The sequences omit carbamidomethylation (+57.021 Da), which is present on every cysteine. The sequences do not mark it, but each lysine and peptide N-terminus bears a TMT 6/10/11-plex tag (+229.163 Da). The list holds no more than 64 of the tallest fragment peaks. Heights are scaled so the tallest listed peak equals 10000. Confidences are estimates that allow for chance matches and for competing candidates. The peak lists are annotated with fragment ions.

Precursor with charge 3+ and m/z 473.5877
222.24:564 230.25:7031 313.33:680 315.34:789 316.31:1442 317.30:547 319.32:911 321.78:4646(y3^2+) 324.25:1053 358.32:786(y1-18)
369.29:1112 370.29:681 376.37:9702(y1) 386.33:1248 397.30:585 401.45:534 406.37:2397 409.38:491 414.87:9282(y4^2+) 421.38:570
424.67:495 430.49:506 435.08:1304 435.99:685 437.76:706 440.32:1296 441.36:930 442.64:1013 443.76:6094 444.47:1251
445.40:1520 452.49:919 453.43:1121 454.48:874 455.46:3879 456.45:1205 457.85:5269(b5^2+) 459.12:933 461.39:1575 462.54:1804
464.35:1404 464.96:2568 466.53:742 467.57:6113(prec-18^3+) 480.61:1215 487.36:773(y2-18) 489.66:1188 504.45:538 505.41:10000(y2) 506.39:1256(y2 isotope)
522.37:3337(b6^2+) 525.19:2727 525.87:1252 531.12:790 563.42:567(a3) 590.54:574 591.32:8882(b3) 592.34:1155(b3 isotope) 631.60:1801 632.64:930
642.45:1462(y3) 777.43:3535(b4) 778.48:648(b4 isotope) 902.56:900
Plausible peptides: {"TMEWHEK": 0.99}
PTMs: only the fixed ones; Precursor error: -1.2 ppm; Backbone bonds with an ion: 4 of 6; Protein match: Syndetin (VPS50, Q96JG6); Residues: 342-348; Protein's organism: Homo sapiens; Order not fixed by the main ion series: T1-E3

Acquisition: The sample derives from Homo sapiens. Protein cleavage by trypsin. Spectra were acquired by CID fragmentation; the instrument was Orbitrap Fusion Lumos. Low-resolution MS/MS; allow 0.5 m/z on fragment masses.